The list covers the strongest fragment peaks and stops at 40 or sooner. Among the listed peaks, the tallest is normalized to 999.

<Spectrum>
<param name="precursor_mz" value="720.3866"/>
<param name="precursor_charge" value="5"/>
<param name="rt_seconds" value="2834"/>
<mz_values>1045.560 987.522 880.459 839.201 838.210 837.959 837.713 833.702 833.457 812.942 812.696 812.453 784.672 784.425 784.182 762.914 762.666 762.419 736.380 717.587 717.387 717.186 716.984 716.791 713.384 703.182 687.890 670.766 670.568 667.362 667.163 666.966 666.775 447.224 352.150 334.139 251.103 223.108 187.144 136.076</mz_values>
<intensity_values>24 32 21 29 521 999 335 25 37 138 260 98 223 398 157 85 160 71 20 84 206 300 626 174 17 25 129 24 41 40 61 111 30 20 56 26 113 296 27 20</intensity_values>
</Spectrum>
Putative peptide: SYTISPNSHFHIKMRVIPDNRKYPELVLDK (prob. 0.60) or something else (prob. 0.40)
Interpreted peaks: 687.890 y11++ | 251.103 b2 | 352.150 b3 | 334.139 b3-H2O | 447.224 b4-H2O | 223.108 a2 | 716.791 prec-H2O^5 | 716.984 prec-NH3^5 | 667.362 int PELVLD | 136.076 imm(Y) | 717.186 prec-NH3^5 M+1 | 717.387 prec-NH3^5 M+2 | 717.587 prec-NH3^5 M+3

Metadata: Derived from Homo sapiens. The protease here was trypsin. Ions fragmented via HCD.